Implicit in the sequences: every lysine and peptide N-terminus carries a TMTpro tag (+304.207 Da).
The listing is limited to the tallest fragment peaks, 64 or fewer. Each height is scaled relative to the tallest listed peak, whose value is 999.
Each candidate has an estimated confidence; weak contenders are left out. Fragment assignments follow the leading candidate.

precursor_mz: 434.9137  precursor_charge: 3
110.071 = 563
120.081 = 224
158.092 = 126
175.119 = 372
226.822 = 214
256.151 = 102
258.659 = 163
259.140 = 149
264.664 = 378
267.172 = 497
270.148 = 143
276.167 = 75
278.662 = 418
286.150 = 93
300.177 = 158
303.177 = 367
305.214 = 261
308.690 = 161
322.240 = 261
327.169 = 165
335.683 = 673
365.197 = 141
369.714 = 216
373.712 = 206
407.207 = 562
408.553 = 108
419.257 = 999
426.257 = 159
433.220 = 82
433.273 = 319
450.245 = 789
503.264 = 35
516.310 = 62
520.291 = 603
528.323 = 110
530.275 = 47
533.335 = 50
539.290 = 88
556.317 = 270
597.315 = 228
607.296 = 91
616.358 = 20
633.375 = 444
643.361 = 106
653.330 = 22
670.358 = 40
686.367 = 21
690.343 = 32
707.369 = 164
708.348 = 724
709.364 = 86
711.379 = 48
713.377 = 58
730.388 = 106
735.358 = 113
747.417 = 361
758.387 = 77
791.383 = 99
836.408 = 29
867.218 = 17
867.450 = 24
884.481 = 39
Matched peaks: y1 +R = 175.119; y2 +T = 276.167; y3 +M = 407.207; y4 +I = 520.291; y5 +L = 633.375; y6 +N = 747.417; y7 +H = 884.481; b1 +N = 419.257; b2 +H = 556.317; b2 2+ = 278.662; b3 +N = 670.358; b3 2+ = 335.683; y1-NH3 = 158.092; y2-NH3 = 259.140; y4-NH3 = 503.264; y6-NH3 = 730.388; y7-NH3 = 867.450; b2-NH3 = 539.290; b2-NH3 2+ = 270.148; b3-NH3 = 653.330; b3-NH3 2+ = 327.169; a2 = 528.323; imm H = 110.071; intact tag = 305.214
Proposed peptide: NHNLIMTR
Chance of being right: 99%
Modified residues: only the fixed ones; Monoisotopic mass: 1301.7199 Da; Precursor error: -0.5 ppm; Explained intensity: 50%; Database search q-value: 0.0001

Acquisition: Cleavage enzyme: trypsin. MS/MS acquired on Orbitrap Fusion Lumos.